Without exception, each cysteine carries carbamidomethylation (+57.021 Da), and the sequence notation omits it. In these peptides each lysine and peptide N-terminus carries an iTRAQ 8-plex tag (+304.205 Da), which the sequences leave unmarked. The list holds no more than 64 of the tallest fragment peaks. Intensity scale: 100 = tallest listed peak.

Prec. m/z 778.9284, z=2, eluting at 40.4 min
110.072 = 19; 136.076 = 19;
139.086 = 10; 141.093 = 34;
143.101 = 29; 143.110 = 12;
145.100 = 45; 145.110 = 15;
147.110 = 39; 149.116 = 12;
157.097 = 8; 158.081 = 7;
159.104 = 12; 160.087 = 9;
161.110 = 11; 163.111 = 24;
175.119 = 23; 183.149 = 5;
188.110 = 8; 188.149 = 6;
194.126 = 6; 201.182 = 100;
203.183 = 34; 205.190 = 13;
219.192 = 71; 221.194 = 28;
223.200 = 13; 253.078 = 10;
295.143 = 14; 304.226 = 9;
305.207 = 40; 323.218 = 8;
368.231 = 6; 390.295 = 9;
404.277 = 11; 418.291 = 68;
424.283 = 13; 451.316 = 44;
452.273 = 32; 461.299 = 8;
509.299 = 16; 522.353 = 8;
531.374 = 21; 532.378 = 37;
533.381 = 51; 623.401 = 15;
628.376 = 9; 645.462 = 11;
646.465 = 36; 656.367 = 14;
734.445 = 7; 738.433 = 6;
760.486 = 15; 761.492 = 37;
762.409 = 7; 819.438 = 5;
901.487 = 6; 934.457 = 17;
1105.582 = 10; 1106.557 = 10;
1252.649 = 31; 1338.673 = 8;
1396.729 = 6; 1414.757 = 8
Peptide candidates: {"FGFYDTAK": "near certain, 99%"}
Modified residues: only the fixed ones | Explained intensity: 18% | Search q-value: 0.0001 | Termini: one end was not made by the enzyme | Stretches of unproven order: none
Peak identities: 136.08 = imm. Y, 424.28 = a(1), 451.32 = y(1), 452.27 = b(1), 509.30 = b(2), 522.35 = y(2), 623.40 = y(3), 628.38 = a(3), 656.37 = b(3), 738.43 = y(4), 819.44 = b(4), 901.49 = y(5), 934.46 = b(5), 1105.58 = y(7), 1106.56 = b(7)

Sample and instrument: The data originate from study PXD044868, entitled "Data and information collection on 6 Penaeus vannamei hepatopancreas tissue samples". The sample derives from Penaeus vannamei. Experimental condition: material: hepatopancreas; treatment: white spot syndrome virus infection; time: 12 h post infection. The proteins had been digested by trypsin. Measured on Q Exactive HF.